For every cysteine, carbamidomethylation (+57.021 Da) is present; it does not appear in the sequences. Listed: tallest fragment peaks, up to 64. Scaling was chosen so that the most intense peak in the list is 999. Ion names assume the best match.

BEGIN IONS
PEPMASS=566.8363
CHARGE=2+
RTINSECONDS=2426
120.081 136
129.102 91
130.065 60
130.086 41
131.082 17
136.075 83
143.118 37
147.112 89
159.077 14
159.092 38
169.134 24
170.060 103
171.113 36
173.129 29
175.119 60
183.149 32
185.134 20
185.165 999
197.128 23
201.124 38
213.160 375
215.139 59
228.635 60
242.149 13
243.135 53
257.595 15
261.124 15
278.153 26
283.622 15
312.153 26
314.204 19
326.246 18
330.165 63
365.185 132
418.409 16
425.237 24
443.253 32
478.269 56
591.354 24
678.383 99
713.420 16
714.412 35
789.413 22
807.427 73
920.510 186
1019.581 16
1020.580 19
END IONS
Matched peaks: {"y(1)": 147.112, "y(2)": 278.153, "y(3)": 365.185, "y(4)": 478.269, "y(5)": 591.354, "y(6)": 678.383, "y(7)": 807.427, "y(8)": 920.510, "y(9)": 1019.581, "b(2)": 213.160, "b(3)": 326.246, "y(1)-H2O": 129.102, "y(1)-NH3": 130.086, "y(2)-NH3": 261.124, "y(7)-H2O": 789.413, "a(2)": 185.165, "SL-CO internal": 173.129, "SL internal": 201.124, "LE-CO internal": 215.139, "LE internal": 243.135, "LES-H2O internal": 312.153, "SLL internal": 314.204, "LES internal": 330.165, "LESL internal": 443.253, "y(9) 13C": 1020.580}
What it could be:
* IVLESLLSMK (prob. 99%)
Formula: C51H93N11O15S | Explained intensity: 75% | Cleavages seen: 9 of 9 | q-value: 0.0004 | Observed mass: 1131.658 Da

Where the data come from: The protease here was trypsin. Fragment spectra were generated by HCD and measured on Q Exactive HF.